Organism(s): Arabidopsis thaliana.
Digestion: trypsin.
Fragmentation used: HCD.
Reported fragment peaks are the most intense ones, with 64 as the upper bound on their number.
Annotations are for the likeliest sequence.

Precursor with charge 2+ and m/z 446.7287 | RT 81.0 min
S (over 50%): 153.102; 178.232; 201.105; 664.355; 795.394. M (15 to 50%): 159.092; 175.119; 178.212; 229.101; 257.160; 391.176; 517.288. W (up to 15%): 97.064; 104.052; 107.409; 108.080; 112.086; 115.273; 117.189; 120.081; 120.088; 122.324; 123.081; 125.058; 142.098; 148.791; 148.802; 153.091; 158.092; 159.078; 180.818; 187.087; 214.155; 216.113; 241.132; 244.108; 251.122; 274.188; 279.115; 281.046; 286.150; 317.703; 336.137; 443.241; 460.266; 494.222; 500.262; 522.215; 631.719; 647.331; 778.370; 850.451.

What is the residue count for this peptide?
7 amino acid residues.

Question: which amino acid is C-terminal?
That is arginine (R).

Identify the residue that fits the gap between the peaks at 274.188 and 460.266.
Delta = 186.078; match: tryptophan (W) (residue mass 186.079).

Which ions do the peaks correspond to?
664.36 [y5]; 795.39 [y6]; 201.11 [a2]; 175.12 [y1]; 159.09 [imm(W)]; 517.29 [y4]; 257.16 [y2-17]; 391.18 [int(FGW)]; 229.10 [b2]; 120.08 [imm(F)]; 244.11 [int(GW)]; 158.09 [y1-17]; 647.33 [y5-17]; 500.26 [y4-17]; 336.14 [int(MFG)]; 279.12 [int(MF)]; 251.12 [int(MF-28)]; 443.24 [y3-17]; 216.11 [int(GW-28)]; 778.37 [y6-17]; 104.05 [imm(M)]; 274.19 [y2]; 522.22 [int(MFGW)]; 460.27 [y3]; 112.09 [imm(R-17)]

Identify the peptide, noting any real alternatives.
- PMFGWVR [0.99]

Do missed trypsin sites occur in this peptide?
No, none.

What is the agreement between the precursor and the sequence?
+0.4 ppm, based on a calculated m/z of 446.7285.

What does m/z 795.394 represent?
The peak at m/z 795.394 is assigned to y6, which represents the last 6 residues (MFGWVR), charge 1+.

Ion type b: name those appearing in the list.
b2.